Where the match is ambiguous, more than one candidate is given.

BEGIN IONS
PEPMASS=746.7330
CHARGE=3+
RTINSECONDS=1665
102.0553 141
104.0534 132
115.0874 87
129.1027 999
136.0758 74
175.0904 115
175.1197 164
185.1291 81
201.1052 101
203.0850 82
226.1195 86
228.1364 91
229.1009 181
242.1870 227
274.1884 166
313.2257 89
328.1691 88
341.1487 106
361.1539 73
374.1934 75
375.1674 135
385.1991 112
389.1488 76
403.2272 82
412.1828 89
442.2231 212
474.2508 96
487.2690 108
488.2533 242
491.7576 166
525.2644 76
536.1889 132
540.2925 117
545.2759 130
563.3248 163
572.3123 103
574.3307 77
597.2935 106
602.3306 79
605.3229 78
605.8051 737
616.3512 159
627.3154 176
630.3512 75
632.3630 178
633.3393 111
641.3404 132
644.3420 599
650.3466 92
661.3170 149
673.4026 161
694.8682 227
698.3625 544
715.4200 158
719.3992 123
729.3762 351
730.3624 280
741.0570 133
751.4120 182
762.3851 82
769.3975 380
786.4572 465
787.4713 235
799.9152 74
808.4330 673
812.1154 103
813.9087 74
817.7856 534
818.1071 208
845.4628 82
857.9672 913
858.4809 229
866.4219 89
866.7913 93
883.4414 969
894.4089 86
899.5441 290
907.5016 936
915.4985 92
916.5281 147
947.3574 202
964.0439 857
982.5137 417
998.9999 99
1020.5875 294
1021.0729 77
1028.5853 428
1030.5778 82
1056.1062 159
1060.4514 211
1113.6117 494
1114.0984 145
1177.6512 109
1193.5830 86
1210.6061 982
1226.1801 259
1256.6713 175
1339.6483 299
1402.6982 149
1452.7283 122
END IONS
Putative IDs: {"LKAGMTLAIEPMVNAGTHEVR": "confident"}
Modifications: none
Formula: C96H164N28O29S2
Monoisotopic mass: 2237.1660 Da
Mass error: +5.0 ppm
Cleavages seen: 17 of 20
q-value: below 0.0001
From protein: Methionine aminopeptidase (map, A0A1M6G9T3)
Neutral mass: 2237.177 Da
Order taken from the database: L1-K2, G4-T6
Assigned peaks: 175.1197 (y1), 274.1884 (y2), 403.2272 (y3), 540.2925 (y4), 641.3404 (y5), 698.3625 (y6), 769.3975 (y7), 385.1991 (y7(2+)), 883.4414 (y8), 442.2231 (y8(2+)), 982.5137 (y9), 491.7576 (y9(2+)), 1210.6061 (y11), 605.8051 (y11(2+)), 1339.6483 (y12), 1452.7283 (y13), 762.3851 (y14(2+)), 998.9999 (y19(2+)), 242.1870 (b2), 313.2257 (b3), 602.3306 (b6), 715.4200 (b7), 786.4572 (b8), 899.5441 (b9), 1028.5853 (b10), 563.3248 (b11(2+)), 1256.6713 (b12), 866.4219 (y8-17), 1193.5830 (y11-17), 597.2935 (y11-17(2+)), 661.3170 (y12-18(2+)), 741.0570 (p-17(3+)), 328.1691 (internal-PMV), 361.1539 (internal-AGMT), 102.0553 (Imm-E), 104.0534 (Imm-M)
Probable second peptide in the scan: MAGEM[Oxidation]PQDAIIVVNLSGRGDKDVQTVAR, 4+, precursor 747.39. Ions: 203.0850 (b2), 389.1488 (b4), 536.1889 (b5), 574.3307 (y5), 673.4026 (y6), 916.5281 (y8), 947.3574 (b9), 1060.4514 (b10)

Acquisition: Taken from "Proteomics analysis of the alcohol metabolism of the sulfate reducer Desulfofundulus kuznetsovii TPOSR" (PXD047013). Species: Desulfofundulus sp. TPOSR. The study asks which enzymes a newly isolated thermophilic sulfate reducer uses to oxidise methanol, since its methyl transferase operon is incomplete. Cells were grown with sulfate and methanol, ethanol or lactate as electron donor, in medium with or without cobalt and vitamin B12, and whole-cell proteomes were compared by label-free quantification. Cell pellets sonicated in Tris-HCl, reduced (DTT), denatured (urea), alkylated (acrylamide), protein aggregation capture on magnetic beads, trypsin digestion, C8 cleanup; nanoLC C18 50 min gradient, Orbitrap Exploris 480 MS/MS, label-free quantification. Conditions of this sample: strain: TPOSR (DSM 110707); genome: GCF_011393055.1; material: cells; treatment: lactate (20 mM) as electron donor; time: mid-exponential phase. Proteins were digested with trypsin. MS2 spectra: HCD, acquired on Orbitrap Exploris 480.